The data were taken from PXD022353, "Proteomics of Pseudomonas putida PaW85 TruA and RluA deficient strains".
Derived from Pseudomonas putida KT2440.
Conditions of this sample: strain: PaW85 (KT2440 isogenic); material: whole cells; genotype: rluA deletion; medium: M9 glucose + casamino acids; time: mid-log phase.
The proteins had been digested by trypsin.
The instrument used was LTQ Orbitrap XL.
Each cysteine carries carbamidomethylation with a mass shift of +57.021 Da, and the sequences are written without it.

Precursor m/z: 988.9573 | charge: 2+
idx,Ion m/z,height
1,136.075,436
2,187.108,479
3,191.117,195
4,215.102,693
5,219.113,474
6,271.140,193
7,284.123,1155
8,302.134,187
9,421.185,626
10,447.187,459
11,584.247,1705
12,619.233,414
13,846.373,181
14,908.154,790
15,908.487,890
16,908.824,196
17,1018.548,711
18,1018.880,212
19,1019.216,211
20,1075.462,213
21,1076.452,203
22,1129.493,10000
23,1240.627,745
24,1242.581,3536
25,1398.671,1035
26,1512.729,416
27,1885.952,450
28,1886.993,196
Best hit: DVSYNGVIPADYVYCNK
ID confidence: 0.99
Modifications: only the fixed ones; Theoretical neutral mass: 1975.8986 Da; Error: +0.7 ppm; Backbone bonds with an ion: 8 of 16; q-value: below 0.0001; Protein match: Uncharacterized protein (PP_5517, A0A140FW72); Residues: 28-44; Organism: Pseudomonas putida; Measured neutral mass: 1975.900 Da; Order taken from the database: D1-V2, Y4-N5, G6-V7, P9-D11, Y12-V13, C15-K17
Ions assigned: y9 at 1129.493; y10 at 1242.581; y4 at 584.247; b3-H2O at 284.123; y12 at 1398.671; b2 at 215.102; y3 at 421.185; a2 at 187.108; b4-H2O at 447.187; Y immonium at 136.075; b6-NH3 at 619.233; internal-NGV at 271.140; b3 at 302.134; y6 at 846.373